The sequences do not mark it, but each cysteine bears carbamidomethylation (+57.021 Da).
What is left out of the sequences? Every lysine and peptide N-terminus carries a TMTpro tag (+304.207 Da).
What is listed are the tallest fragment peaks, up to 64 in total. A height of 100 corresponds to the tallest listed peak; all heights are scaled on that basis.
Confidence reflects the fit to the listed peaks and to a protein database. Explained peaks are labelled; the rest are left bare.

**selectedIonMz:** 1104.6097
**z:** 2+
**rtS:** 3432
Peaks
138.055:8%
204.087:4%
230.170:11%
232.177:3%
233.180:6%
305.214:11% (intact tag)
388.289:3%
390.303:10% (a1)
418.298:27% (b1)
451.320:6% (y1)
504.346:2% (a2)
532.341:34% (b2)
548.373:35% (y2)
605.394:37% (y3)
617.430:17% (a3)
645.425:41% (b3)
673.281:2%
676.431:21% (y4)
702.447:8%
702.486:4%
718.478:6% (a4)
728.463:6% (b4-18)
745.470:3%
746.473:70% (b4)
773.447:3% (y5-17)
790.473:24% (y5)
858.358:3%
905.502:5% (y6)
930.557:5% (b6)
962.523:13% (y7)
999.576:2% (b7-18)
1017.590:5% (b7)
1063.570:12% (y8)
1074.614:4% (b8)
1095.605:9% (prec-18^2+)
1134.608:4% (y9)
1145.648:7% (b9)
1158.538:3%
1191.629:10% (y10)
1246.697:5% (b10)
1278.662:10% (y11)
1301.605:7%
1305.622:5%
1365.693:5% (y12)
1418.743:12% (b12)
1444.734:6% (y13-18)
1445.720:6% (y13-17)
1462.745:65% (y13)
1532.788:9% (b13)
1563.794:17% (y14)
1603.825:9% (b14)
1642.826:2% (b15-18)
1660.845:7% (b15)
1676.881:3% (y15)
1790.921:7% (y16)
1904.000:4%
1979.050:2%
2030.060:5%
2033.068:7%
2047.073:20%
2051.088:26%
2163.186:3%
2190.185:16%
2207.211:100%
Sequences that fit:
1. LNITPSSGATGN(deam)NAGPK - 99%
Elemental formula: C82[13C]14H160N22[15N]4O32
Monoisotopic mass: 2207.2043 Da
Error: +0.2 ppm
Matched intensity: 70%
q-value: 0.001

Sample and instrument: Sample: Rattus norvegicus. Recorded for this sample: material: hippocampus; time: aged (70 weeks old at start); tmt mix: ethanol gavage and water gavage rats; fraction: 7. Cleavage enzyme: trypsin. Spectra were acquired on Q Exactive HF.